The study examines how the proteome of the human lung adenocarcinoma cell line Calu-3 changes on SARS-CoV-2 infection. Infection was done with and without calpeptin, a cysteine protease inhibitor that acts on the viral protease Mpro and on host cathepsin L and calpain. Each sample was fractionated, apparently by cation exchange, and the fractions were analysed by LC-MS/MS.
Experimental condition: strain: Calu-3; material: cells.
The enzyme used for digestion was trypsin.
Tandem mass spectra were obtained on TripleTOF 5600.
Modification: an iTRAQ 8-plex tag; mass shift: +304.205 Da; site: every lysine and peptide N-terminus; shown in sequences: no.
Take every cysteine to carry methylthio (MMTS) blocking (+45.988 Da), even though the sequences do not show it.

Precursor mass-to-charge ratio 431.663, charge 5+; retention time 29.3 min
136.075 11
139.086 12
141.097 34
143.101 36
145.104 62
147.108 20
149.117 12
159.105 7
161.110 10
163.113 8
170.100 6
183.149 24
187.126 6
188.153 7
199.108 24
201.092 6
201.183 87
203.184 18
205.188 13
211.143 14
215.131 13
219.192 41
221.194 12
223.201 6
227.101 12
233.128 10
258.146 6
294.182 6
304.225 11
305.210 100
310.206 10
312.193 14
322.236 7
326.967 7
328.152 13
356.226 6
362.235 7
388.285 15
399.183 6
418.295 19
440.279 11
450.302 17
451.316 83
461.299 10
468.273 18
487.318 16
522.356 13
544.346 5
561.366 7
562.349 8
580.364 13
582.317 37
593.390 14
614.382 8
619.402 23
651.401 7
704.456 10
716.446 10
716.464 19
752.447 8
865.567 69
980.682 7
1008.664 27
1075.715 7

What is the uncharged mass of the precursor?
2153.279 Da, i.e. (m/z − 1.00728) × 5.

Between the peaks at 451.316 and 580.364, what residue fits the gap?
Observed difference: 129.048. Matching residue: glutamate (E). Residue mass: 129.043.

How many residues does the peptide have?
Length: 11 residues.

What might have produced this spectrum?
1) QKPITPETAEK (firm, 99%)

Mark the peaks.
451.316 y1, 580.364 y2, 651.401 y3, 752.447 y4, 865.567 b2, 1075.715 b4, 562.349 y2-H2O